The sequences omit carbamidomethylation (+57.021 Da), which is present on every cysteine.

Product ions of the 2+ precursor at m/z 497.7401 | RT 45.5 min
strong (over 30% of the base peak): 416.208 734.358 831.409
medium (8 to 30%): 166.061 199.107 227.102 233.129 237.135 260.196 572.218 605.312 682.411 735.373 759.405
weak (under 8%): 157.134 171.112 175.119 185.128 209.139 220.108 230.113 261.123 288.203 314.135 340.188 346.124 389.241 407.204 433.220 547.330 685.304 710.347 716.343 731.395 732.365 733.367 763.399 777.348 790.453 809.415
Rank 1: YPESEELK
Probability: 0.99
Modified residues: none; Theoretical neutral mass: 993.4655 Da; Precursor error: +0.2 ppm; Bond coverage: 5 of 7; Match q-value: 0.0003; Species: Aquifex aeolicus; Residues the ladder does not order: S4-E5, L7-K8
Identified fragments:
- 199.107: int(PE-CO)
- 227.102: int(PE)
- 233.129: a_2
- 260.196: y_2
- 261.123: b_2
- 314.135: int(PES)
- 346.124: int(ESE)
- 389.241: y_3
- 407.204: y_7-H2O 2+
- 416.208: y_7 2+
- 572.218: int(PESEE)
- 605.312: y_5
- 685.304: int(PESEEL)
- 716.343: y_6-H2O
- 734.358: y_6
- 831.409: y_7

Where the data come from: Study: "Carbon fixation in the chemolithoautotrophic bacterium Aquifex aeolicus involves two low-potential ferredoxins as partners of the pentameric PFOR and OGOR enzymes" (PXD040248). The sample derives from Aquifex aeolicus. Sample conditions: strain: VF5; material: cells; medium: SME mineral medium with thiosulfate under H2/CO2; time: late exponential phase; extract: total protein extract (5% SDS), S-Trap digestion. Digested with trypsin. Peptides were fragmented with HCD and the spectra were recorded on Q Exactive.